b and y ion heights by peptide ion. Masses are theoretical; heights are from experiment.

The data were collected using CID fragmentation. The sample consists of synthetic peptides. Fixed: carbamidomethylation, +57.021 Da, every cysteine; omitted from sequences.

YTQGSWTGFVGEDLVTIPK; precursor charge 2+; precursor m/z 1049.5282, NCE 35
357.250	6	y3
393.177	1	b3
450.198	2	b4
458.297	13	y4
486.274	1	y9²⁺
535.808	1	y10²⁺
537.230	3	b5
557.366	6	y5
609.342	1	y11²⁺
637.853	1	y12²⁺
670.450	9	y6
688.377	5	y13²⁺
723.310	6	b6
781.417	2	y14²⁺
785.477	12	y7
824.357	8	b7
853.443	2	y16²⁺
881.379	3	b8
914.519	13	y8
917.473	28	y17²⁺
967.997	5	y18²⁺
971.541	100	y9
1028.447	10	b9
1070.609	42	y10
1127.516	19	b10
1184.537	3	b11
1217.678	21	y11
1274.699	77	y12
1313.580	6	b12
1375.747	65	y13
1428.607	6	b13
1541.691	4	b14
1561.826	28	y14
1640.759	15	b15
1648.858	7	y15
1705.880	16	y16
1741.807	6	b16
1833.938	1	y17
1854.891	27	b17
1934.986	1	y18
1951.944	1	b18

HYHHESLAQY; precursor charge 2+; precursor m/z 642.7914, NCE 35
182.081	1	y1
301.130	8	b2
310.140	6	y2
352.649	1	b5²⁺
381.177	3	y3
396.165	3	b6²⁺
438.188	1	b3
452.707	7	b7²⁺
488.225	28	b8²⁺
492.730	1	y8²⁺
494.261	1	y4
552.255	100	b9²⁺
574.262	3	y9²⁺
575.247	5	b4
581.293	3	y5
704.290	9	b5
710.336	2	y6
791.322	3	b6
847.394	5	y7
904.406	13	b7
975.443	27	b8
984.453	8	y8
1103.502	1	b9
1147.517	2	y9

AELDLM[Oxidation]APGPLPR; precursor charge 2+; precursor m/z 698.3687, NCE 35
201.087	1	b2
272.172	26	y2
314.171	3	b3
318.695	1	y6²⁺
385.256	1	y3
427.731	1	y8²⁺
429.198	7	b4
482.309	7	y4
484.273	3	y9²⁺
539.330	8	y5
542.282	12	b5
598.329	32	y11²⁺
636.383	100	y6
662.850	1	y12²⁺
689.317	32	b6
707.420	41	y7
760.355	55	b7
854.455	29	y8
857.407	4	b8
914.429	5	b9
967.539	12	y9
1011.482	1	b10
1082.566	13	y10
1124.566	34	b11
1195.650	4	y11
1221.618	1	b12

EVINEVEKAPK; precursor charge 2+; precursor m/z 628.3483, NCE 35
229.118	12	b2
244.166	53	y2
315.203	32	y3
342.202	9	b3
443.298	54	y4
456.245	11	b4
457.751	17	y8²⁺
471.251	5	b8²⁺
514.293	100	y9²⁺
555.295	35	b10²⁺
563.827	49	y10²⁺
572.340	97	y5
585.288	48	b5
671.409	34	y6
684.356	14	b6
800.451	27	y7
813.399	28	b7
914.494	61	y8
941.494	16	b8
1012.531	56	b9
1027.578	40	y9
1109.584	4	b10
1126.647	1	y10

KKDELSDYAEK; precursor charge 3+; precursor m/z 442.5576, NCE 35
129.102	4	b2²⁺
138.581	1	y2²⁺
147.113	8	y1
186.616	1	b3²⁺
251.137	6	b4²⁺
255.632	8	y4²⁺
257.197	1	b2
307.679	31	b5²⁺
313.145	6	y5²⁺
347.193	40	y3
356.661	33	y6²⁺
372.224	6	b3
408.709	32	b7²⁺
413.203	9	y7²⁺
490.240	4	b8²⁺
501.267	6	b4
510.256	71	y4
525.759	3	b9²⁺
535.238	1	y9²⁺
590.280	17	b10²⁺
599.285	20	y10²⁺
614.351	14	b5
625.283	77	y5
701.383	4	b6
712.315	100	y6
816.410	2	b7
825.399	3	y7
954.441	1	y8
979.473	1	b8
1050.510	1	b9
1069.468	1	y9